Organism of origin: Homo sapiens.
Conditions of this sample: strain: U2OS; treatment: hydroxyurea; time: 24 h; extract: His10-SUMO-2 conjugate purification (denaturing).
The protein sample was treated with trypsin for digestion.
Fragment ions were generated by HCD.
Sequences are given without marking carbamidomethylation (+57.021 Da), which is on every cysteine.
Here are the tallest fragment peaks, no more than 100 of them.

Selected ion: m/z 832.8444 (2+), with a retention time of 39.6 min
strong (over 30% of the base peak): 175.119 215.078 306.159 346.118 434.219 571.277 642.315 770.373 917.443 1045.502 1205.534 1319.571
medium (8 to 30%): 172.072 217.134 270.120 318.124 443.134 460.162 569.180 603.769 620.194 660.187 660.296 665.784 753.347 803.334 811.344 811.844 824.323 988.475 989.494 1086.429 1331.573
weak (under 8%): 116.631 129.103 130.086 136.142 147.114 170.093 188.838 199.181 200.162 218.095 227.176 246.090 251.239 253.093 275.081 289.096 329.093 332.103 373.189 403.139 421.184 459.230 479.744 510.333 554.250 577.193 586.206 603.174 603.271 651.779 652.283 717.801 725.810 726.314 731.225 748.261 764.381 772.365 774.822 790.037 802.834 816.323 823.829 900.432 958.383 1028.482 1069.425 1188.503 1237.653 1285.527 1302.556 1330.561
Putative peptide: [Carbamyl]-GNMNCGAFQAHQMR
Conf.: 99%
Alternative assignments: none in contention
Formula: C65H101N25O21S3
Calculated mass: 1663.6766 Da
Precursor error: -1.4 ppm
Intensity explained: 70%
Protein match: E3 ubiquitin-protein ligase TRIM33 (TRIM33, Q9UPN9)
Position in protein: 578-591
Order not shown by the fragments: G1-N2
Marked peaks: y9 = 1045.502, y7 = 917.443, y5 = 642.315, y4 = 571.277, y10 = 1205.534, y11 = 1319.571, y3 = 434.219, b2 = 215.078, y6 = 770.373, y2 = 306.159, y1 = 175.119, b3 = 346.118, y8 = 988.475, b5 = 620.194, b4 = 460.162, y6-NH3 = 753.347, y11 2+ = 660.296, a3 = 318.124, b4-NH3 = 443.134, b6-NH3 = 660.187, y10 2+ = 603.271, NM internal = 246.090, y12 2+ iso1 = 726.314, y11-NH3 = 1302.556, y9-NH3 = 1028.482, y12 2+ = 725.810, y10-NH3 = 1188.503, b7-NH3 = 731.225, NCG internal = 332.103, NC internal = 275.081, NCGA internal = 403.139, CGA internal = 289.096, y7 2+ = 459.230, y11-NH3 2+ iso1 = 652.283, y11-NH3 2+ = 651.779, b3-NH3 = 329.093, y4-NH3 = 554.250, NM-CO internal = 218.095